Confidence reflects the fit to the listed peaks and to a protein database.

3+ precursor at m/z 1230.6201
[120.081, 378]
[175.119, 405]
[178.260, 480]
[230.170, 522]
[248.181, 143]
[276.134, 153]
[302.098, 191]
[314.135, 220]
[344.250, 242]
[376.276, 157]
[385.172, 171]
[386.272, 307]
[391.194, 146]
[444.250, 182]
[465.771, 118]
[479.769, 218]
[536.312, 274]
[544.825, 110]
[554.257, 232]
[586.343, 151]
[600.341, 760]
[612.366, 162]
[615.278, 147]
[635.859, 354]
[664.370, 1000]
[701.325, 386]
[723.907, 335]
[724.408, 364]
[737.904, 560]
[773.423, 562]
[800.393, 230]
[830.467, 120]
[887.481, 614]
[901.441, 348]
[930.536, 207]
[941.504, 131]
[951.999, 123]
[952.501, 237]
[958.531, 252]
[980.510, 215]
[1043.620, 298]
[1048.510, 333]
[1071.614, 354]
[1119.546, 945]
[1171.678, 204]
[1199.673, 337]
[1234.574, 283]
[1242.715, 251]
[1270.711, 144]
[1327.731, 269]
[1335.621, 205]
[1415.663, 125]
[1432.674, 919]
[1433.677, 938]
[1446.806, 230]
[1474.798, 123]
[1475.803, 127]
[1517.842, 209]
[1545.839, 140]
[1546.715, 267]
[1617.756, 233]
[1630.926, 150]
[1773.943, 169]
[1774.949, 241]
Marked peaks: 120.08 -> F immonium, 175.12 -> y1, 230.17 -> whole tag, 276.13 -> internal FQ, 302.10 -> internal DEG, 314.14 -> internal PTD, 385.17 -> internal PTDA, 386.27 -> b1, 391.19 -> y3, 444.25 -> b5^2, 479.77 -> b6^2, 536.31 -> b7^2, 554.26 -> y4, 600.34 -> b8^2, 612.37 -> b3, 635.86 -> b9^2, 664.37 -> b10^2, 701.33 -> y5, 737.90 -> b11^2, 773.42 -> b12^2, 800.39 -> y6, 901.44 -> y7, 930.54 -> a6, 941.50 -> b6-17, 952.00 -> b15^2, 952.50 -> b15^2 isotope, 958.53 -> b6, 980.51 -> b16^2, 1043.62 -> a7, 1048.51 -> y8, 1071.61 -> b7, 1119.55 -> y9, 1171.68 -> a8, 1199.67 -> b8, 1234.57 -> y10, 1242.72 -> a9, 1270.71 -> b9, 1327.73 -> b10, 1335.62 -> y11, 1432.67 -> y12, 1433.68 -> y12 isotope, 1446.81 -> a11, 1474.80 -> b11, 1475.80 -> b11 isotope, 1517.84 -> a12, 1545.84 -> b12, 1546.72 -> y13, 1617.76 -> y14, 1773.94 -> b14, 1774.95 -> b14 isotope
Candidate: [TMT6plex]-RPEFQALQAGFALDEGLANPTDAFTVFYSER
Confidence: very high
PTMs: a TMT 6/10/11-plex tag on the N-terminus
Chemical formula: C165[13C]4H250N41[15N]O51
Calculated mass: 3688.8365 Da
Explained intensity: 83%
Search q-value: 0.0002
Neutral mass: 3688.838 Da

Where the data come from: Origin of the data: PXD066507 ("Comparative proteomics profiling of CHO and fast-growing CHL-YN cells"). Taxon: Cricetulus griseus. The proteins underwent trypsin digestion. Fragmentation was carried out by HCD, with Orbitrap Fusion Lumos as the instrument.